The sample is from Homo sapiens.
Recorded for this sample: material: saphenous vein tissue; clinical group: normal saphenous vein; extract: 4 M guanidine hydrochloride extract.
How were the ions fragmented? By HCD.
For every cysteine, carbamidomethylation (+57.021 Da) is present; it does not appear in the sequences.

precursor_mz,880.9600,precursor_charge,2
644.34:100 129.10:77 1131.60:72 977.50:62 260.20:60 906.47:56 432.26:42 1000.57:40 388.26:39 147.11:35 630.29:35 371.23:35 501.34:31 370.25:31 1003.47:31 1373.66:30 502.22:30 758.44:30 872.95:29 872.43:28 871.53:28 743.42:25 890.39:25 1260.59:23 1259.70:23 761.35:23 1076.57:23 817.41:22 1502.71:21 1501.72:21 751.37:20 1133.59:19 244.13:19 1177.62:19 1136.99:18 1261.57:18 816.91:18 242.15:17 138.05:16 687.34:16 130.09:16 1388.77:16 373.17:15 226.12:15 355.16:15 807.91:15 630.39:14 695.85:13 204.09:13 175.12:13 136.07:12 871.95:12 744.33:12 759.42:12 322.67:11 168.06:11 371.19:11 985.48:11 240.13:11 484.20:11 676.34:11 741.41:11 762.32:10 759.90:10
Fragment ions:
- 147.11: y1 +K
- 260.20: y2 +L
- 388.26: y3 +Q
- 501.34: y4 +I
- 630.39: y5 +E
- 758.44: y6 +Q
- 871.53: y7 +I
- 1000.57: y8 +E
- 1131.60: y9 +M
- 1259.70: y10 +K
- 1388.77: y11 +E
- 816.91: y13^2 +DE
- 244.13: b2 +KD
- 373.17: b3 +E
- 502.22: b4 +E
- 761.35: b6 +KM
- 890.39: b7 +E
- 1003.47: b8 +I
- 1260.59: b10 +QE
- 1373.66: b11 +I
- 687.34: b11^2
- 1501.72: b12 +Q
- 751.37: b12^2
- 807.91: b13^2 +L
- 129.10: y1-18
- 130.09: y1-17
- 370.25: y3-18
- 371.23: y3-17
- 741.41: y6-17
- 226.12: b2-18
- 355.16: b3-18
- 484.20: b4-18
- 744.33: b6-17
- 985.48: b8-18
- 871.95: prec-18^2
- 872.43: prec-17^2
- 242.15: int. IQ
- 371.19: int. EIQ
- 817.41: y13^2 isotope
- 1502.71: b12 isotope
Candidate: KDEEKMEIQEIQLK
Confidence: 50%
Other candidates: KDEEKMELQEIQLK (confidence 50%)